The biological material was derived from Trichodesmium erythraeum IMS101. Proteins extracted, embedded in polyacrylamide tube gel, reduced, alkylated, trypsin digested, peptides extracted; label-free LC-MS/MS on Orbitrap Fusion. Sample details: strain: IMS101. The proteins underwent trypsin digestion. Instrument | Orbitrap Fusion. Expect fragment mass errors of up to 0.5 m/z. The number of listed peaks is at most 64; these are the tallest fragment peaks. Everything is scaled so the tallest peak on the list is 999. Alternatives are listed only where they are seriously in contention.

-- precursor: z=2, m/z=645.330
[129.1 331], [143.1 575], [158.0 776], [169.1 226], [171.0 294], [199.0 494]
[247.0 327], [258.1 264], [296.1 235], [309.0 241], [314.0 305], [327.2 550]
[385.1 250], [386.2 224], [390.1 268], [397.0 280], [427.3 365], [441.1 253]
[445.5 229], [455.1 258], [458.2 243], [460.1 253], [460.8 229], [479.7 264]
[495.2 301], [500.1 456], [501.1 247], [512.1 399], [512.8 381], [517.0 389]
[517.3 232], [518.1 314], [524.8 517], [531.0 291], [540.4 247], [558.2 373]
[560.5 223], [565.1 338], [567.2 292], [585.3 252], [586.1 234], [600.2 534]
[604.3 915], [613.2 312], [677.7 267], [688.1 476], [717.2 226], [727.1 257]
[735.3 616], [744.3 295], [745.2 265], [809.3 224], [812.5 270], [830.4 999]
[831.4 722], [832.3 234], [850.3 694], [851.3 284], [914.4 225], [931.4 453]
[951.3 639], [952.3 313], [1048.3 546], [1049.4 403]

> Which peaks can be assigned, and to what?
y4 460.1
y5 517.3
y6 604.3
y7 735.3
y8 850.3
y9 951.3
y10 1048.3
y10²⁺ 524.8
b2 171.0
b9 830.4
y7-H2O 717.2
a2 143.1
y8 M+1 851.3
y9 M+1 952.3
y10 M+1 1049.4

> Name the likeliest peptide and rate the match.
GIAPTDMSGVVSR
Confidence: 0.99
Close rivals: n/a

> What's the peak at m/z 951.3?
At m/z 951.3 the ion is y9, which denotes the last 9 residues (TDMSGVVSR), charge 1+.

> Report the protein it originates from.
Putative sensor protein (Tery_4298, Q10WT1), residues 201 to 213.